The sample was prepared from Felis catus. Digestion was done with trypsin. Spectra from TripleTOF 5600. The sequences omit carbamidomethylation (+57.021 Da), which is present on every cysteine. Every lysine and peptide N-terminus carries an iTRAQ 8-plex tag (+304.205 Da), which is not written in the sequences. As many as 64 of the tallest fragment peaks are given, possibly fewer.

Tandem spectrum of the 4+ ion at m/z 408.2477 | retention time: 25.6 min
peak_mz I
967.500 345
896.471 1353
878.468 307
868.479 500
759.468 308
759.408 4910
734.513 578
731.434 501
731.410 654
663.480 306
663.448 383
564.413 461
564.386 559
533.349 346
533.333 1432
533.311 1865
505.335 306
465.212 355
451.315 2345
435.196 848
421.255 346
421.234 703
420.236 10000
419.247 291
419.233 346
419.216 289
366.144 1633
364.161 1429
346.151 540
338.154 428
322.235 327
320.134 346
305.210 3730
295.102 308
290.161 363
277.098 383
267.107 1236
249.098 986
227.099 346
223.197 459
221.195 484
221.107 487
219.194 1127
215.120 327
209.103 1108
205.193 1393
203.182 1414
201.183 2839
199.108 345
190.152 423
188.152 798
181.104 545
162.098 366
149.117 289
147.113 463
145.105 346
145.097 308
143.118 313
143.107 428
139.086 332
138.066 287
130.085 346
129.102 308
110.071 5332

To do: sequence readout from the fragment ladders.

Precursor (4+) at m/z 408.2477: neutral mass 1628.962 Da.

Starting from water plus a proton (19.018), the y series reads from the C-terminus:
y1 451.315: +432.297 = K(+304.21)
y2 564.413: +113.098 = L/I
y3 663.480: +99.067 = V
y4 734.513: +71.033 = A
Last y -> MH+ (whole peptide): 895.46 = a gap, not read here

b ions read from the N-terminal end; the starting point is a proton (1.007):
b1 420.236: +419.229 = D with the terminal +304.21
b2 533.333: +113.097 = L/I
b ion 896.471: +363.138 = a gap, not read here
b ion 967.500: +71.029 = A
Interval from the last b ion to the full peptide (MH+ less H2O): 644.46 = a gap, not read here

Reading, N- to C-terminus: DL{363.138}AVLK (unresolved stretches are given as masses). I and L are not distinguished.

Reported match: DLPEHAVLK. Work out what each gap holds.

The gap of 363.138 is PEH, calculated 363.154.
Calculated mass 1628.971 Da; observed 1628.962 Da.

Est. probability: 99%
Peak annotations:
ion	m/z
immonium H	110.071
int(PE-CO)	199.108
int(HA)	209.103
int(PE)	227.099
int(EH-H2O)	249.098
int(EH)	267.107
intact tag	305.210
int(PEH-H2O)	346.151
int(PEH)	364.161
b1	420.236
int(HAVL)	421.255
int(PEHA)	435.196
y1	451.315
a2	505.335
b2	533.333
y2	564.413
y3	663.480
y4	734.513
b4	759.408
a5	868.479
b5-H2O	878.468
b5	896.471
b6	967.500